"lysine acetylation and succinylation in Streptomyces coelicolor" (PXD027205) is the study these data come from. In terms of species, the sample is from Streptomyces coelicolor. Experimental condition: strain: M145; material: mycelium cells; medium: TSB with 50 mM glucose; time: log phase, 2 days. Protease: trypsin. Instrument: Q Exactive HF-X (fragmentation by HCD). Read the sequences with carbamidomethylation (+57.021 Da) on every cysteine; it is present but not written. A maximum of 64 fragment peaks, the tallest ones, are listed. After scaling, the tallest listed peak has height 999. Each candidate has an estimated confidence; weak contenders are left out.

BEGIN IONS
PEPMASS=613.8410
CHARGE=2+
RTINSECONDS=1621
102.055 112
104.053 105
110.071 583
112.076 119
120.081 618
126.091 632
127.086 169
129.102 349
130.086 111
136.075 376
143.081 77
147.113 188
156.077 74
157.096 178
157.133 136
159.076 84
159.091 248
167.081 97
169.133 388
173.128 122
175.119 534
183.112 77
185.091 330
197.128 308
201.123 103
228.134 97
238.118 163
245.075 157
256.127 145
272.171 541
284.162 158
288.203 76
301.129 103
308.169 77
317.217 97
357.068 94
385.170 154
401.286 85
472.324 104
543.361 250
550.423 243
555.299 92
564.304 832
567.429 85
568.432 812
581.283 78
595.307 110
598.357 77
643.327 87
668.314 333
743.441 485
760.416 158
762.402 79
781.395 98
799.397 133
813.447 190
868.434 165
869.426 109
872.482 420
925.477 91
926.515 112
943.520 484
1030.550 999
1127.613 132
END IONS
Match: VPSAEEAAALLR
Chance of being right: 0.99
Other candidates: none
Modifications: none | Elemental formula: C53H91N15O18 | Share of listed intensity explained: 40% | Cleavages seen: 10 of 11 | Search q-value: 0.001 | From protein: 5-methyltetrahydropteroyltriglutamate--homocysteine methyltransferase (metE, Q93J59) | Taxon: Streptomyces coelicolor | Measured neutral mass: 1225.667 Da
Labelled peaks:
102.055	immonium E
169.133	a2+
175.119	y1+
197.128	b2+
238.118	int. PSA-H2O
256.127	int. PSA
284.162	b3+
288.203	y2+
385.170	int. PSAE
401.286	y3+
472.324	y4+
543.361	y5+
555.299	y11-H2O++
564.304	y11++
743.441	y7+
872.482	y8+
943.520	y9+
1030.550	y10+
1127.613	y11+